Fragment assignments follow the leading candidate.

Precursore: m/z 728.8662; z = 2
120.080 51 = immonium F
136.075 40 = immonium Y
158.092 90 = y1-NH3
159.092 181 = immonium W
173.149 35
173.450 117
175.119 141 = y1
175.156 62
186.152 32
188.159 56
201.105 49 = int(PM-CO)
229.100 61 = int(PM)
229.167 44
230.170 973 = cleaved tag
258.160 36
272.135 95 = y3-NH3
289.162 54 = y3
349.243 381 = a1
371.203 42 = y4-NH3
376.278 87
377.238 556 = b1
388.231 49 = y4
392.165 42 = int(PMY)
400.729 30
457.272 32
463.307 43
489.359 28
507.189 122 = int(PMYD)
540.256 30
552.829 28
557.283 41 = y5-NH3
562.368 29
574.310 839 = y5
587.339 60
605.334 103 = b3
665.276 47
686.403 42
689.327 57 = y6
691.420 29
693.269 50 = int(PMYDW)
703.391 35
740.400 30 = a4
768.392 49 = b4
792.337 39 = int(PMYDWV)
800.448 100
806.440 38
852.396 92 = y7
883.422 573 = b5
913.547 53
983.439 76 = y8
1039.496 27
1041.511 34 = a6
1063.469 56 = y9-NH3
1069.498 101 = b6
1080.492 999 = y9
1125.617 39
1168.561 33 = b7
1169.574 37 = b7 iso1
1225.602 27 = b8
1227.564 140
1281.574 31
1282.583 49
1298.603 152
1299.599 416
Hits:
- (tmt)-FPMYDWVGGR, 99%
Formula: C66[13C]4H98N15[15N]O16S | Calculated monoisotopic mass: 1455.7172 Da | Intensity explained: 76% | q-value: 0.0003 | Observed mass: 1455.718 Da

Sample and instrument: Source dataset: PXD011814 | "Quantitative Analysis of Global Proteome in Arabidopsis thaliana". The analysed material came from Arabidopsis thaliana. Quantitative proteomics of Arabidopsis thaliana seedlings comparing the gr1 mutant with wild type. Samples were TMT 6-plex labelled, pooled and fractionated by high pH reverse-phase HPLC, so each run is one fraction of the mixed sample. Sample details: material: seedling. The proteins were cleaved with trypsin. Measured on Q Exactive (HCD).